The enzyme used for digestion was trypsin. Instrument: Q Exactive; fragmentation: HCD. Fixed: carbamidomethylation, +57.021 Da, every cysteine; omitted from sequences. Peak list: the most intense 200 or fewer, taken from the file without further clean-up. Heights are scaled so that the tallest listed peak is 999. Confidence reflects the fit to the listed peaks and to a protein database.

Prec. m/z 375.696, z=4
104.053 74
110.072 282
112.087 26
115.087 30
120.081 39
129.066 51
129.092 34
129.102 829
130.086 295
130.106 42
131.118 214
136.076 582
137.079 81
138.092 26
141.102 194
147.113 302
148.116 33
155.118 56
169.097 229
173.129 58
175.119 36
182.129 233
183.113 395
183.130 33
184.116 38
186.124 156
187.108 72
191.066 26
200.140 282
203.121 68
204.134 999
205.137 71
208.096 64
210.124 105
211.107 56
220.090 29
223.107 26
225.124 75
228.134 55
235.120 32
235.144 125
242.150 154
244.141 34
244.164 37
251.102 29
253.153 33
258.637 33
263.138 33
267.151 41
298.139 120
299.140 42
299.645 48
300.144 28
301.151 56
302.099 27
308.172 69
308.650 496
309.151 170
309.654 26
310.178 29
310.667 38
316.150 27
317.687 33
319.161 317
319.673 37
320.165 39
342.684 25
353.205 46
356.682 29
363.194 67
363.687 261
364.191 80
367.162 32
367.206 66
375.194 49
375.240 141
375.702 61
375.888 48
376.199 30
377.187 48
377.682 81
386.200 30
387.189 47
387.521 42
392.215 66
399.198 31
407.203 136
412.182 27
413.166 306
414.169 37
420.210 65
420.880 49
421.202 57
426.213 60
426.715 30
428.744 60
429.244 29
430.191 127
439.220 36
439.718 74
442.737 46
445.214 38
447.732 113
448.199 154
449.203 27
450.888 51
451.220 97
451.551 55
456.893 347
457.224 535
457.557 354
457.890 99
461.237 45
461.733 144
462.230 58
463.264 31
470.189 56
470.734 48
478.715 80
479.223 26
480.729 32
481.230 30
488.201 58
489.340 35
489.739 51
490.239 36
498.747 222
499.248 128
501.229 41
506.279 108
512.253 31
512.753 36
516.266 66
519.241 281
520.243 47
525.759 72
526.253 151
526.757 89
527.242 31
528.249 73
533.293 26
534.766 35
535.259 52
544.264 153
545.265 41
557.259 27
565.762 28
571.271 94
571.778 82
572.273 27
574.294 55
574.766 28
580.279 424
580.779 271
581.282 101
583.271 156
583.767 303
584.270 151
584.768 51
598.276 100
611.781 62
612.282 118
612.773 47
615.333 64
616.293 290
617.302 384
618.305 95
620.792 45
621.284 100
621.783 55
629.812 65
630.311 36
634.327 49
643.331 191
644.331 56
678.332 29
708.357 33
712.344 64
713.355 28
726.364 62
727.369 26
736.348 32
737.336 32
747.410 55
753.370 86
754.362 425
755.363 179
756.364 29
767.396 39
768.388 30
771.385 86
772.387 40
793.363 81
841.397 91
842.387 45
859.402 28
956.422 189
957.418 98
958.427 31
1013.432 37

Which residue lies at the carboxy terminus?
K (lysine).

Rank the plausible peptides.
IQVYSRHPAEN(deam)GK (99%)

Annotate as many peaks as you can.
147.113 y1, 204.134 y2, 319.161 y3, 448.199 y4, 519.241 y5, 616.293 y6, 308.650 y6++, 498.747 y9++, 580.279 y10++, 387.189 y10+++, 629.812 y11++, 420.210 y11+++, 242.150 b2, 747.410 b6, 442.737 b7++, 129.102 y1-H2O, 130.086 y1-NH3, 186.124 y2-H2O, 187.108 y2-NH3, 301.151 y3-H2O, 430.191 y4-H2O, 501.229 y5-H2O, 299.645 y6-H2O++, 489.739 y9-H2O++, 571.271 y10-H2O++, 225.124 b2-NH3, 298.139 PAE internal, 302.099 EN(deam)G internal, 407.203 YSR internal, 413.166 PAEN(deam) internal, 470.189 PAEN(deam)G internal, 544.264 YSRH internal, 110.072 immonium H, 112.087 immonium R-NH3, 136.076 immonium Y, 130.106 y1-H2O M+1, 137.079 immonium Y M+1, 148.116 y1 M+1, 205.137 y2 M+1, 299.140 PAE internal M+1, 300.144 y6-H2O++ M+1, 309.151 y6++ M+1, 309.654 y6++ M+2, 320.165 y3 M+1, 387.521 y10+++ M+1, 414.169 PAEN(deam) internal M+1, 449.203 y4 M+1, 490.239 y9-H2O++ M+1, 499.248 y9++ M+1, 520.243 y5 M+1, 545.265 YSRH internal M+1, 571.778 y10-H2O++ M+1, 580.779 y10++ M+1, 581.282 y10++ M+2, 630.311 y11++ M+1

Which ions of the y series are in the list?
y1, y2, y3, y4, y5, y6, y9, y10 and y11.

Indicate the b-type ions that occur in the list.
b2, b6 and b7.

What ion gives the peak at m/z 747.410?
The ion at m/z 747.410 is b6, corresponding to the first 6 residues (IQVYSR), charge 1+.

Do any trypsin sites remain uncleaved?
The count is 1, after R6.